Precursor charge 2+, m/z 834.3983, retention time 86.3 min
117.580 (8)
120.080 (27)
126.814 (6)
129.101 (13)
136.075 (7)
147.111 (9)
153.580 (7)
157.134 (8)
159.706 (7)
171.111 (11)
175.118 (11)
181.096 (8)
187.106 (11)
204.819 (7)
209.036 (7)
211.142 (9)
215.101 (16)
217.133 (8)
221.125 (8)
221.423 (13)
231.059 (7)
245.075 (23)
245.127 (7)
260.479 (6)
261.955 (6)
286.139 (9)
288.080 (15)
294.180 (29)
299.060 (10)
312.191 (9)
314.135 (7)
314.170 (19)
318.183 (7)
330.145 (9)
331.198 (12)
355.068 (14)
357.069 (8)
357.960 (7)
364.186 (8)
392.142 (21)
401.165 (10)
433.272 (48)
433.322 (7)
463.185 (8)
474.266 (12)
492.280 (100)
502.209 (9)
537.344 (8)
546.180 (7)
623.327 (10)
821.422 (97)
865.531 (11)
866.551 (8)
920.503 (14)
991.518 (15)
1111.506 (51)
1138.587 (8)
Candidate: IGDDEFAVPTMPTFK
Est. probability: 0.99
Mods: none
Chemical formula: C76H114N16O24S
Precursor mass error: -5.5 ppm
Backbone bonds with an ion: 11 of 14
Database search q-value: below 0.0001
Protein's organism: Nitrospira moscoviensis
Order not shown by the fragments: I1-G2, P9-T10, P12-T13
What each peak is: 120.080 F immonium | 129.101 y1-H2O | 147.111 y1 | 171.111 b2 | 231.059 int DD | 245.075 int DE | 286.139 b3 | 288.080 int GDD | 294.180 y2 | 318.183 int FAV | 330.145 int PTM | 392.142 int DEF | 401.165 b4 | 474.266 y4-H2O | 492.280 y4 | 623.327 y5 | 821.422 y7 | 920.503 y8 | 991.518 y9 | 1138.587 y10

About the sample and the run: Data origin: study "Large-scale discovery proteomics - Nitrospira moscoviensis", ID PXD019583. In terms of species, the sample is from Nitrospira moscoviensis. Sample details: run type: fraction series; strain: M-1; genome: NZ_CP011801.1; material: cells; medium: NOB mineral salts medium with nitrite; setting: membrane bioreactor, steady state; extract: soluble protein fraction, high pH reversed-phase fractionated; fraction: high pH fraction 8. Protein digestion was performed with trypsin. Mass spectrometer: Q Exactive.